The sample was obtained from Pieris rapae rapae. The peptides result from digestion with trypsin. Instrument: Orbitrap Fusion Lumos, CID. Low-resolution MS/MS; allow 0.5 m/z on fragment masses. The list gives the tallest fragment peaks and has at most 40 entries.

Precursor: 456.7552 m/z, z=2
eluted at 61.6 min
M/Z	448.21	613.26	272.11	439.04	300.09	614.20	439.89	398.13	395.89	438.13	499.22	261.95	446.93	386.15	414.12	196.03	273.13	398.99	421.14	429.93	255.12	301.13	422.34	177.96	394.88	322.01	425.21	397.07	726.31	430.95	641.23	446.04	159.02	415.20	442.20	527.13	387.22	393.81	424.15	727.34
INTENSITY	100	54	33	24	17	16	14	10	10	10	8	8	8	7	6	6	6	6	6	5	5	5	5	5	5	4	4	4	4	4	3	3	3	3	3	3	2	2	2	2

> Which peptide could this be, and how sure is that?
WLNLNPR
Match confidence: near certain

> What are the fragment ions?
613.26 -> y5; 272.11 -> y2 or a2; 300.09 -> b2; 614.20 -> y5 M+1; 499.22 -> y4; 414.12 -> b3; 255.12 -> y2-17; 726.31 -> y6; 641.23 -> b5

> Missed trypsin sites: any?
Zero missed sites.